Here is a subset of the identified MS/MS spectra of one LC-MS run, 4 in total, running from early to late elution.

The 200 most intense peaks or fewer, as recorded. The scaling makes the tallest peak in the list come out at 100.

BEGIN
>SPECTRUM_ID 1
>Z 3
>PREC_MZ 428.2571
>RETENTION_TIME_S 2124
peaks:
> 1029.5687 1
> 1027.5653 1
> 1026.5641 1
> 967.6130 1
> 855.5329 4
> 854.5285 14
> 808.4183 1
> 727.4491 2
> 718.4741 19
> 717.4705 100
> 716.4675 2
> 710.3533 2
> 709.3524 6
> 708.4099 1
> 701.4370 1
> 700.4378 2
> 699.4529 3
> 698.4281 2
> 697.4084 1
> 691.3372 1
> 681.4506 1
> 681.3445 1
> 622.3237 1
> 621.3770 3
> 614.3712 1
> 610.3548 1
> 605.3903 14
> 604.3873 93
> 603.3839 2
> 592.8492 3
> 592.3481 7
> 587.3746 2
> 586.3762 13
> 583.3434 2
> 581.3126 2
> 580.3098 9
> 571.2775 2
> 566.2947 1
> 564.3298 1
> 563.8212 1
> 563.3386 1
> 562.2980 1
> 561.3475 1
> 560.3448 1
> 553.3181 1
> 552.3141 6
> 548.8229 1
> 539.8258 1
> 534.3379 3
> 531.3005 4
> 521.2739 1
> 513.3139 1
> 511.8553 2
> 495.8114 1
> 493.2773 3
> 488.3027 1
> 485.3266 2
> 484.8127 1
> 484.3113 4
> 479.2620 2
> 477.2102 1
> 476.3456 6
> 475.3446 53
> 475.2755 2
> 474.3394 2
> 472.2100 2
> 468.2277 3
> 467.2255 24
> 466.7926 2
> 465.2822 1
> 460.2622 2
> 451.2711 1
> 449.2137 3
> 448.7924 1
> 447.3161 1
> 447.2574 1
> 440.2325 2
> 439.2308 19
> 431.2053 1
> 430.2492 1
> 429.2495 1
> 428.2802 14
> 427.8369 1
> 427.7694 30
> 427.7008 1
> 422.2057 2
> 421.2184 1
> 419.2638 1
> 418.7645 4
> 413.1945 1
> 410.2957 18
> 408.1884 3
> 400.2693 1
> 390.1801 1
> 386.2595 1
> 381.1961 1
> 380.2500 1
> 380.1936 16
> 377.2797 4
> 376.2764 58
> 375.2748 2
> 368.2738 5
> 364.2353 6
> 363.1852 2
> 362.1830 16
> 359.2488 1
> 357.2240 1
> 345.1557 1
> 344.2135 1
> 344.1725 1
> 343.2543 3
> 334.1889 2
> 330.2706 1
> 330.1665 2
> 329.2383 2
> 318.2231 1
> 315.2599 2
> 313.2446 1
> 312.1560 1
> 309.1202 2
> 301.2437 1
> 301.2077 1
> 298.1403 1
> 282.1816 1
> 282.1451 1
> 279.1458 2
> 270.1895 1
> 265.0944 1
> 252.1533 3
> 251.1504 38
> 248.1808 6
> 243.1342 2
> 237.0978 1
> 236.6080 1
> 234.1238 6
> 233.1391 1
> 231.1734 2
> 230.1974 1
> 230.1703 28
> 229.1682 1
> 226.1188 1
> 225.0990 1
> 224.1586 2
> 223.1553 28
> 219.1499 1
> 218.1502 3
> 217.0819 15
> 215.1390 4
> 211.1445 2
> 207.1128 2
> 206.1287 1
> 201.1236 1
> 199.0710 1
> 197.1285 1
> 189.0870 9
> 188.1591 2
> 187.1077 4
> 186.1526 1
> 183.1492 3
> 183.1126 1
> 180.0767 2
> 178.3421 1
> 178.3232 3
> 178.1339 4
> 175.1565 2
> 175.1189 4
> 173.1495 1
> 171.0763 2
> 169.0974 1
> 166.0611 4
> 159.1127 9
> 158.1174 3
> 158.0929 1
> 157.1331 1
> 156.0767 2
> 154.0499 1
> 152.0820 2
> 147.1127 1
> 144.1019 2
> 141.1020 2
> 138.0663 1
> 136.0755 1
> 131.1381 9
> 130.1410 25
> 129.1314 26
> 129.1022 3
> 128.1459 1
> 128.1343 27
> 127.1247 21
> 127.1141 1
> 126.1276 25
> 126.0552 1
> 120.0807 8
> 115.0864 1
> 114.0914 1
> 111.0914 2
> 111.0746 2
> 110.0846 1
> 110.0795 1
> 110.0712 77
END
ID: VSELHLEVK[TMT6plex]
Confidence: very strong
Other candidates: none found
Cleavages seen: 8 of 8 | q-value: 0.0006 | Species: Homo sapiens
Peak assignments: 110.0712 immonium H, 111.0746 immonium H isotope, 126.1276 tag reporter, 127.1247 tag reporter, 128.1343 tag reporter, 129.1314 tag reporter, 130.1410 tag reporter, 131.1381 tag reporter, 159.1127 a2, 169.0974 b2-H2O, 187.1077 b2, 189.0870 internal SE-CO, 199.0710 internal SE-H2O, 215.1390 internal EL-CO, 217.0819 internal SE, 223.1553 internal LH-CO, 224.1586 internal LH-CO isotope, 230.1703 tag ion, 231.1734 tag ion isotope, 243.1342 internal EL, 251.1504 internal LH, 252.1533 internal LH isotope, 298.1403 b3-H2O, 312.1560 internal SEL-H2O, 330.1665 internal SEL, 359.2488 y1-NH3, 362.1830 internal ELH-H2O, 363.1852 internal ELH-H2O isotope, 364.2353 internal LHL, 376.2764 y1, 377.2797 y1 isotope, 380.1936 internal ELH, 381.1961 internal ELH isotope, 418.7645 y5-H2O 2+, 419.2638 y5-H2O 2+ isotope, 467.2255 internal SELH, 468.2277 internal SELH isotope, 475.3446 y2, 476.3456 y2 isotope, 479.2620 internal HLEV, 484.3113 y6 2+, 484.8127 y6 2+ isotope, 493.2773 internal ELHL, 539.8258 y7-H2O 2+, 566.2947 b5, 583.3434 y8-H2O 2+, 586.3762 y3-H2O, 587.3746 y3-H2O isotope, 592.3481 y8 2+, 592.8492 y8 2+ isotope, 604.3873 y3, 605.3903 y3 isotope, 700.4378 y4-NH3, 701.4370 y4-NH3 isotope, 717.4705 y4, 718.4741 y4 isotope, 808.4183 b7, 854.5285 y5, 855.5329 y5 isotope, 967.6130 y6

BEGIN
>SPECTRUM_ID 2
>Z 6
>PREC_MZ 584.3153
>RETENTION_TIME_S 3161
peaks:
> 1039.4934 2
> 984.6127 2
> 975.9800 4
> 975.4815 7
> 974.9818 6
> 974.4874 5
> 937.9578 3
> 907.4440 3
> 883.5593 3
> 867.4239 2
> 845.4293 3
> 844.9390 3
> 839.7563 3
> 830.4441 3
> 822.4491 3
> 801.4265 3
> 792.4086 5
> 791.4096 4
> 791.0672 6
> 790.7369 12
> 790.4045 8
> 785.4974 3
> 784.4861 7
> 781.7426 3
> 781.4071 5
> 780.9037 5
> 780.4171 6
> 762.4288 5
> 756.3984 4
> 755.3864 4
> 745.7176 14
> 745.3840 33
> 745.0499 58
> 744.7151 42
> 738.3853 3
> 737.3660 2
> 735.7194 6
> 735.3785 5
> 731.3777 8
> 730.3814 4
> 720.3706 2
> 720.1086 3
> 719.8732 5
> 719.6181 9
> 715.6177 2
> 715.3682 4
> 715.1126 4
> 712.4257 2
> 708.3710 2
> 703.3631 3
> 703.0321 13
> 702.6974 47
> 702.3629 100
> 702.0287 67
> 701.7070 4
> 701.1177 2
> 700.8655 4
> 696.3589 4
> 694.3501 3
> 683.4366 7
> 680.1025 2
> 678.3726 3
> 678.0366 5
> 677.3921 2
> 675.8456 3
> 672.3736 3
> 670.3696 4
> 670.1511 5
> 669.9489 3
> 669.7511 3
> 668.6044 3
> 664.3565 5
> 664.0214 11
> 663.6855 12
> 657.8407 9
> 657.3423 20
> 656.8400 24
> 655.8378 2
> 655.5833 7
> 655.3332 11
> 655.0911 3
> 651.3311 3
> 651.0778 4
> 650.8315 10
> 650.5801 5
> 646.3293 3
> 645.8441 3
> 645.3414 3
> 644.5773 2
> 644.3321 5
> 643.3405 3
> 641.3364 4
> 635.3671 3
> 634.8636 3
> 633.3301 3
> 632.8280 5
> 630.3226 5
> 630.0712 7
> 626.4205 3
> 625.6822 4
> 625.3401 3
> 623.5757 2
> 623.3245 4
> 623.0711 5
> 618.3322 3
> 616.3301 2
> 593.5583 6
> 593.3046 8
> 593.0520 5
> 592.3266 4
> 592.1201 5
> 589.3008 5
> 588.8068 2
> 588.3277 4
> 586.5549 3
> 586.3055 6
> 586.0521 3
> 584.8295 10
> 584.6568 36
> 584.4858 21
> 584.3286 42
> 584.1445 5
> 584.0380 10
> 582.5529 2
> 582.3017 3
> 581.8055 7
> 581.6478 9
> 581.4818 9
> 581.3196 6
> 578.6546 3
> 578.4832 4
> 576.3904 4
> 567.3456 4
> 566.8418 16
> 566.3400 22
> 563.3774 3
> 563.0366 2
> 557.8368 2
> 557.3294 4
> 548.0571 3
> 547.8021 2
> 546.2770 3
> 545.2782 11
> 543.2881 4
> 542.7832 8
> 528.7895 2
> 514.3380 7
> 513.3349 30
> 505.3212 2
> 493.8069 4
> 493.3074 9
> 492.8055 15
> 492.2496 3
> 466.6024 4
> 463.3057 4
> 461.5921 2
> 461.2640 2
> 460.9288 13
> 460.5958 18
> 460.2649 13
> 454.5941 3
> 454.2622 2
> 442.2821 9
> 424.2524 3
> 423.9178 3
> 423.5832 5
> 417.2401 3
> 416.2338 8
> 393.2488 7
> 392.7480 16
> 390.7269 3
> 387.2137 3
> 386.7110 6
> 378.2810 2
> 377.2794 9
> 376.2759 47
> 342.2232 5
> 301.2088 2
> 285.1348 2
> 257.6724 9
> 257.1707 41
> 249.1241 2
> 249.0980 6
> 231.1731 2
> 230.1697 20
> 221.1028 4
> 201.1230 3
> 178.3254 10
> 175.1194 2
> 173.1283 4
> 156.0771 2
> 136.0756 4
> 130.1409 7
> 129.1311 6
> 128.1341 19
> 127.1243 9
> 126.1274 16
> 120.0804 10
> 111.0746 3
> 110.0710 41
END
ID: [TMT6plex]-ADEARPNTIDFGK[TMT6plex]DDQHFTVTGLHK[TMT6plex] via the M+1 peak
Confidence: very strong
Other candidates: none found
Cleavages seen: 18 of 24 | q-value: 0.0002 | Species: Homo sapiens
Peak assignments: 110.0710 immonium H, 111.0746 immonium H isotope, 120.0804 immonium F, 126.1274 tag reporter, 127.1243 tag reporter, 128.1341 tag reporter, 129.1311 tag reporter, 130.1409 tag reporter, 173.1283 internal TV-CO, 201.1230 internal TV, 230.1697 tag ion, 231.1731 tag ion isotope, 249.1241 internal FT, 257.1707 y2 2+, 257.6724 y2 2+ isotope, 285.1348 internal HF, 301.2088 b1, 342.2232 y4 2+, 376.2759 y1, 377.2794 y1 isotope, 378.2810 y1 2nd isotope, 386.7110 b5 2+, 387.2137 b5 2+ isotope, 392.7480 y5 2+, 393.2488 y5 2+ isotope, 416.2338 b2, 417.2401 b2 isotope, 423.5832 y9 3+, 423.9178 y9 3+ isotope, 424.2524 y9 3+ 2nd isotope, 442.2821 y6 2+, 492.8055 y7 2+, 493.3074 y7 2+ isotope, 493.8069 y7 2+ 2nd isotope, 513.3349 y2, 514.3380 y2 isotope, 542.7832 b8 2+, 543.2881 b8 2+ isotope, 545.2782 b3, 546.2770 b3 isotope, 557.3294 y8-H2O 2+, 566.3400 y8 2+, 566.8418 y8 2+ isotope, 567.3456 y8 2+ 2nd isotope, 584.1445 prec 6+, 625.3401 b13 3+, 626.4205 y3, 634.8636 y9 2+, 635.3671 y9 2+ isotope, 645.3414 internal GK[TMT6plex]DD, 656.8400 b10 2+, 657.3423 b10 2+ isotope, 657.8407 b10 2+ 2nd isotope, 663.6855 b14 3+, 664.0214 b14 3+ isotope, 664.3565 b14 3+ 2nd isotope, 683.4366 y4, 702.0287 b15 3+, 702.3629 b15 3+ isotope, 702.6974 b15 3+ 2nd isotope, 703.0321 b15 3+ 3rd isotope, 744.7151 b16 3+, 745.0499 b16 3+ isotope, 745.3840 b16 3+ 2nd isotope, 745.7176 b16 3+ 3rd isotope, 755.3864 b5-NH3, 784.4861 y5, 790.4045 b17 3+, 790.7369 b17 3+ isotope, 791.0672 b17 3+ 2nd isotope, 883.5593 y6, 984.6127 y7

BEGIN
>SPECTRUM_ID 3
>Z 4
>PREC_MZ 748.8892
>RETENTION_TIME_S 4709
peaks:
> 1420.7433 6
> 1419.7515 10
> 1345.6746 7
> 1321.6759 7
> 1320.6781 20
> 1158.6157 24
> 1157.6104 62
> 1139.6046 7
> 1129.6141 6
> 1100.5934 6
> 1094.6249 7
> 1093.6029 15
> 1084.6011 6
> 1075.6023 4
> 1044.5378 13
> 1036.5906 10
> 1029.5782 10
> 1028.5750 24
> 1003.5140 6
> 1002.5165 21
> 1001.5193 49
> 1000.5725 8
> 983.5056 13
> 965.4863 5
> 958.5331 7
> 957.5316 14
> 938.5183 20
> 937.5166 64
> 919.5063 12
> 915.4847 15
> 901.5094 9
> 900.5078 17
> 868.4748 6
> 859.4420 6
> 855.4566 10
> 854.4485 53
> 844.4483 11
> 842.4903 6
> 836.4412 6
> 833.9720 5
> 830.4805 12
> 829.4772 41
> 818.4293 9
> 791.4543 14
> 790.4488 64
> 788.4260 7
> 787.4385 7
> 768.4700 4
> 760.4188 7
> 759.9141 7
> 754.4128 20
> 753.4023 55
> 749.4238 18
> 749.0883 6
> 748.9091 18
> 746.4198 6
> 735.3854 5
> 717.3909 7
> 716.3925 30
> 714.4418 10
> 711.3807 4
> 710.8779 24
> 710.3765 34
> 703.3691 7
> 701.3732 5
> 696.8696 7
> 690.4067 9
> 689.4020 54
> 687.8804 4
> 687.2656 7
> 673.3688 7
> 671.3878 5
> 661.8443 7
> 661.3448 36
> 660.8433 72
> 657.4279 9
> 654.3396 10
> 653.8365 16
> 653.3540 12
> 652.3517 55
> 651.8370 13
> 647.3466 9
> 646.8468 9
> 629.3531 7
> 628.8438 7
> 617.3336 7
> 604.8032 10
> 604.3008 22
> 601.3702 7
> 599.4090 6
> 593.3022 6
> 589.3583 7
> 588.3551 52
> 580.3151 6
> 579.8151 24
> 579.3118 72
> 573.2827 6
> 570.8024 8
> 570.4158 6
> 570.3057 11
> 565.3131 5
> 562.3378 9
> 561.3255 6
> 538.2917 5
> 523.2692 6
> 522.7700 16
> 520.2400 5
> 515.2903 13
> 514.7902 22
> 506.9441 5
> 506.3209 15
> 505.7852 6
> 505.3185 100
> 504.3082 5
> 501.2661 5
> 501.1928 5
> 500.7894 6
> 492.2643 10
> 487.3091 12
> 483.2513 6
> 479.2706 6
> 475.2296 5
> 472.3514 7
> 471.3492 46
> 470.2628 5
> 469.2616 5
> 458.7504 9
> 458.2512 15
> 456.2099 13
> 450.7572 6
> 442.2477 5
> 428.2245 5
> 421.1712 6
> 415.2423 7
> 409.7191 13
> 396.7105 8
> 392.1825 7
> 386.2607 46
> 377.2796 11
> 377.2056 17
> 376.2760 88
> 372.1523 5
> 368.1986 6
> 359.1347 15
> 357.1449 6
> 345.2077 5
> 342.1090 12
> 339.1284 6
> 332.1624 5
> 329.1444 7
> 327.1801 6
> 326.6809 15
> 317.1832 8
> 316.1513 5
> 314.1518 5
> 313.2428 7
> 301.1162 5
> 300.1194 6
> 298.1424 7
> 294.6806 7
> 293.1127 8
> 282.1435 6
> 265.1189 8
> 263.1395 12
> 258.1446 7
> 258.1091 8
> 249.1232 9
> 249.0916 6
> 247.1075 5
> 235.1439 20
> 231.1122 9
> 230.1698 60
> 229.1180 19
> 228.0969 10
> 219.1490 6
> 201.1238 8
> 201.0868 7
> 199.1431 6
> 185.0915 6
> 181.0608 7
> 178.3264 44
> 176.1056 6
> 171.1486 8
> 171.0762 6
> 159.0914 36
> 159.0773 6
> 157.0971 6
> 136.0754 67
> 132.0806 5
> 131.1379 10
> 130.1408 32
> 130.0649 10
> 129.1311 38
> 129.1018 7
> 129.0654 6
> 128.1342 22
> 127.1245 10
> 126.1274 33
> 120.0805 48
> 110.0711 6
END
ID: IK[TMT6plex]WGDAGAEYVVESTGVFTTM[Oxidation]EK[TMT6plex]
Confidence: strong
Other candidates: none found
Cleavages seen: 17 of 22 | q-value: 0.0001 | Species: Homo sapiens
Peak assignments: 120.0805 immonium F, 126.1274 tag reporter, 127.1245 tag reporter, 128.1342 tag reporter, 129.0654 internal AG, 129.1018 internal GV-CO, 129.1311 tag reporter, 130.1408 tag reporter, 131.1379 tag reporter, 136.0754 immonium Y, 157.0971 internal GV, 159.0773 internal TG, 159.0914 immonium W, 171.1486 internal VV-CO, 199.1431 internal VV, 201.0868 internal AE, 201.1238 internal VE-CO, 229.1180 internal VE, 230.1698 tag ion, 231.1122 internal FT-H2O, 235.1439 internal YV-CO, 249.0916 internal TM[Oxidation], 249.1232 internal FT, 258.1091 internal GAE, 258.1446 internal TGV, 263.1395 internal YV, 265.1189 internal EY-CO, 293.1127 internal EY, 294.6806 y3-CH4SO 2+, 298.1424 internal VES-H2O, 301.1162 internal GDAG, 316.1513 internal VES, 326.6809 y3 2+, 327.1801 y3 2+ isotope, 329.1444 internal AGAE, 345.2077 y4-CH4SO 2+, 359.1347 internal WGD, 368.1986 y4-H2O 2+, 376.2760 y1, 377.2056 y4 2+, 377.2796 y1 isotope, 392.1825 internal EYV, 415.2423 b5 2+, 421.1712 internal GAEY, 442.2477 b6-NH3 2+, 450.7572 b6 2+, 469.2616 y6-CH4SO 2+, 470.2628 b7-H2O 2+, 471.3492 b2, 472.3514 b2 isotope, 479.2706 b7 2+, 487.3091 y2-H2O, 501.2661 y6 2+, 505.3185 y2, 505.7852 b8-H2O 2+, 506.3209 y2 isotope, 514.7902 b8 2+, 515.2903 b8 2+ isotope, 570.3057 b9-H2O 2+, 570.8024 b9-H2O 2+ isotope, 579.3118 b9 2+, 579.8151 b9 2+ isotope, 580.3151 b9 2+ 2nd isotope, 588.3551 y3-CH4SO, 589.3583 y3-CH4SO isotope, 601.3702 internal K[TMT6plex]WG, 651.8370 b10-H2O 2+, 652.3517 y3, 653.3540 y3 isotope, 657.4279 b3, 660.8433 b10 2+, 661.3448 b10 2+ isotope, 661.8443 b10 2+ 2nd isotope, 689.4020 y4-CH4SO, 690.4067 y4-CH4SO isotope, 701.3732 b11-H2O 2+, 710.3765 b11 2+, 710.8779 b11 2+ isotope, 711.3807 b11 2+ 2nd isotope, 716.3925 internal K[TMT6plex]WGD, 717.3909 internal K[TMT6plex]WGD isotope, 735.3854 y4-H2O, 753.4023 y4, 759.9141 b12 2+, 760.4188 b12 2+ isotope, 790.4488 y5-CH4SO, 791.4543 y5-CH4SO isotope, 829.4772 b5, 830.4805 b5 isotope, 836.4412 y5-H2O, 854.4485 y5, 855.4566 y5 isotope, 859.4420 b14-NH3 2+, 900.5078 b6, 901.5094 b6 isotope, 937.5166 y6-CH4SO, 938.5183 y6-CH4SO isotope, 957.5316 b7, 958.5331 b7 isotope, 983.5056 y6-H2O, 1000.5725 a8, 1001.5193 y6, 1002.5165 y6 isotope, 1003.5140 y6 2nd isotope, 1028.5750 b8, 1029.5782 b8 isotope, 1036.5906 y7-CH4SO, 1093.6029 y8-CH4SO, 1100.5934 y7, 1129.6141 a9, 1139.6046 b9-H2O, 1157.6104 b9, 1158.6157 b9 isotope, 1320.6781 b10, 1321.6759 b10 isotope, 1419.7515 b11, 1420.7433 b11 isotope

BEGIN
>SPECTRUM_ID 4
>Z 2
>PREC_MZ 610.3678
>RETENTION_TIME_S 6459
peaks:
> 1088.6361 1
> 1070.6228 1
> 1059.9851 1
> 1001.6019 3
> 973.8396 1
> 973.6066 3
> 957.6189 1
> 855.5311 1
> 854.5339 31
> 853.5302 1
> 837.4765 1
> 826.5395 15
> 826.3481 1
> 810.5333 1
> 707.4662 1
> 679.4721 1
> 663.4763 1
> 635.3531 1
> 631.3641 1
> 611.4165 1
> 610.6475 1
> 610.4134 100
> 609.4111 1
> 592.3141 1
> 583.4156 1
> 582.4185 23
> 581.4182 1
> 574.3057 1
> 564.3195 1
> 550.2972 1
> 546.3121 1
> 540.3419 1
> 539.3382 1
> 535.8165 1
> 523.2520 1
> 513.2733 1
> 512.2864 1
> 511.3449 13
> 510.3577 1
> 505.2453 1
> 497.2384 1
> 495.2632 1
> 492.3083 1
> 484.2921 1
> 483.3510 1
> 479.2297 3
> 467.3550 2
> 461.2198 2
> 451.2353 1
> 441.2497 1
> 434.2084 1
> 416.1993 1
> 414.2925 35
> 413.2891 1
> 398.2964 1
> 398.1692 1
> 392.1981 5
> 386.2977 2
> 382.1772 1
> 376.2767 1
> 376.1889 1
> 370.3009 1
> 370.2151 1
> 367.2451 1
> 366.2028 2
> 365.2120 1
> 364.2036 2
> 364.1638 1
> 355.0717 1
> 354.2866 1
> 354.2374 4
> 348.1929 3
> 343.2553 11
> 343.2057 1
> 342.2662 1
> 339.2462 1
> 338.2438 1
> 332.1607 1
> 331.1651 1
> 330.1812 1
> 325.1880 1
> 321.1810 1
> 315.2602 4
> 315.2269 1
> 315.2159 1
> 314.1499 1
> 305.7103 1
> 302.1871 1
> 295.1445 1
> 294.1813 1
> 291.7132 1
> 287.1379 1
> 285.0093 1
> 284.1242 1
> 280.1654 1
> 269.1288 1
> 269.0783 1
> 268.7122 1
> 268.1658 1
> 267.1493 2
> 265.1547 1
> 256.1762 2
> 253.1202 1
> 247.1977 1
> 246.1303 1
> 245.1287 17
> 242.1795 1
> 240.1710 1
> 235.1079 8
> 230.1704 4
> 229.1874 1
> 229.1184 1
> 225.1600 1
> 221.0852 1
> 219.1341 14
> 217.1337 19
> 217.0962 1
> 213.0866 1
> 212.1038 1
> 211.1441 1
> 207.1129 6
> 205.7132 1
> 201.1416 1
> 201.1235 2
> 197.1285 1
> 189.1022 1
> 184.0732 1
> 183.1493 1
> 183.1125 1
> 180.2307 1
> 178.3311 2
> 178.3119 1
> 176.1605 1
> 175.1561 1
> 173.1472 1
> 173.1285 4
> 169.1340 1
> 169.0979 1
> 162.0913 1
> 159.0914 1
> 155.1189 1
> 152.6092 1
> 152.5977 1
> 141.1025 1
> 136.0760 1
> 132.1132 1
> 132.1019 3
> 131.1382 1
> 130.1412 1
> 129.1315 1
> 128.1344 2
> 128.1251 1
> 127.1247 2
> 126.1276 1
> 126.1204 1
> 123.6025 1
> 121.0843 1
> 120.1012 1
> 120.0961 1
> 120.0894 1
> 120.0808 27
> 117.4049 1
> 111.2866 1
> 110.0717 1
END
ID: [TMT6plex]-LAPVPFFSL
Confidence: very strong
Other candidates: none found
Cleavages seen: 7 of 8 | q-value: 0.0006 | Species: Homo sapiens
Peak assignments: 120.0808 immonium F, 126.1204 tag reporter, 126.1276 tag reporter, 127.1247 tag reporter, 128.1251 tag reporter, 128.1344 tag reporter, 129.1315 tag reporter, 130.1412 tag reporter, 131.1382 tag reporter, 132.1019 y1, 141.1025 internal AP-CO, 169.0979 internal AP, 169.1340 internal PV-CO, 197.1285 internal PV, 201.1235 y2-H2O, 207.1129 internal FS-CO, 217.0962 internal FS-H2O, 217.1337 internal PF-CO, 219.1341 y2, 230.1704 tag ion, 235.1079 internal FS, 245.1287 internal PF, 246.1303 internal PF isotope, 267.1493 internal FF-CO, 268.1658 internal APV, 294.1813 internal PVP, 295.1445 internal FF, 315.2602 a1, 343.2553 b1, 348.1929 y3-H2O, 364.1638 internal FFS-H2O, 366.2028 y3, 382.1772 internal FFS, 386.2977 a2, 392.1981 internal PFF, 414.2925 b2, 441.2497 internal PVPF, 479.2297 internal PFFS, 483.3510 a3, 495.2632 y4-H2O, 511.3449 b3, 513.2733 y4, 592.3141 y5-H2O, 679.4721 a5, 707.4662 b5, 826.5395 a6, 854.5339 b6, 855.5311 b6 isotope, 973.6066 a7, 1001.6019 b7, 1070.6228 b8-H2O, 1088.6361 b8

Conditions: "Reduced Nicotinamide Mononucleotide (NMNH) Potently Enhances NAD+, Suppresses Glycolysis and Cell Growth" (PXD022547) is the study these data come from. The material is from Homo sapiens. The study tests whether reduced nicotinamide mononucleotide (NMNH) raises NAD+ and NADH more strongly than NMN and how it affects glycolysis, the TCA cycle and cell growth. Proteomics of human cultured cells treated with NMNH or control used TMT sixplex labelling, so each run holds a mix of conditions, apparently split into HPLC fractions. Conditions of this sample: material: cultured cells. Protein cleavage by trypsin. Fragmentation was carried out by HCD, with Orbitrap Fusion Lumos as the instrument.